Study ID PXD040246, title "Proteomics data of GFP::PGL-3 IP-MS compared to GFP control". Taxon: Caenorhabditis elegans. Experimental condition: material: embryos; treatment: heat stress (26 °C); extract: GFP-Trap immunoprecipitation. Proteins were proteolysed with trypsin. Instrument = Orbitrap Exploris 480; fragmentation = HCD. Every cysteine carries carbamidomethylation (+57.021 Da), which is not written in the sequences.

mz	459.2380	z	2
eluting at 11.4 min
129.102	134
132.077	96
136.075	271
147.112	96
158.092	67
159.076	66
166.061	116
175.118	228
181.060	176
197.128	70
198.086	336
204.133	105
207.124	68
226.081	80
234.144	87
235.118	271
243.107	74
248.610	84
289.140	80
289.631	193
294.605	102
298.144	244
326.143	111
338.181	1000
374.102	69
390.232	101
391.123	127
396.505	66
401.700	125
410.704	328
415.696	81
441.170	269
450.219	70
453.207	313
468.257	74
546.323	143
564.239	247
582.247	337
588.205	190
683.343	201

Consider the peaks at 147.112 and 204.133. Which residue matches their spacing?
A gap of 57.021 fits glycine (G), residue mass 57.021.

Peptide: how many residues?
9 residues.

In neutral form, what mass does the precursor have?
The calculation (m/z − 1.00728) × 2 returns 916.461 Da.

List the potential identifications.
{"NQEGVSVGK": "99%"}

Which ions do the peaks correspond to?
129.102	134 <y1-H2O>
132.077	96 <unknown>
136.075	271 <unknown>
147.112	96 <y1>
158.092	67 <unknown>
159.076	66 <unknown>
166.061	116 <unknown>
175.118	228 <unknown>
181.060	176 <unknown>
197.128	70 <unknown>
198.086	336 <unknown>
204.133	105 <y2>
207.124	68 <unknown>
226.081	80 <b2-NH3>
234.144	87 <unknown>
235.118	271 <unknown>
243.107	74 <b2>
248.610	84 <unknown>
289.140	80 <unknown>
289.631	193 <unknown>
294.605	102 <unknown>
298.144	244 <unknown>
326.143	111 <unknown>
338.181	1000 <y7^2>
374.102	69 <unknown>
390.232	101 <y4>
391.123	127 <unknown>
396.505	66 <unknown>
401.700	125 <unknown>
410.704	328 <unknown>
415.696	81 <unknown>
441.170	269 <unknown>
450.219	70 <unknown>
453.207	313 <unknown>
468.257	74 <unknown>
546.323	143 <y6>
564.239	247 <unknown>
582.247	337 <unknown>
588.205	190 <unknown>
683.343	201 <unknown>

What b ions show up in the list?
b2.

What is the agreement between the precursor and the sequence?
The error is 0.0 ppm relative to the theoretical m/z of 459.2380.

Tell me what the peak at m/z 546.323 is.
Assignment for m/z 546.323: y6, i.e. the last 6 residues (GVSVGK), charge 1+.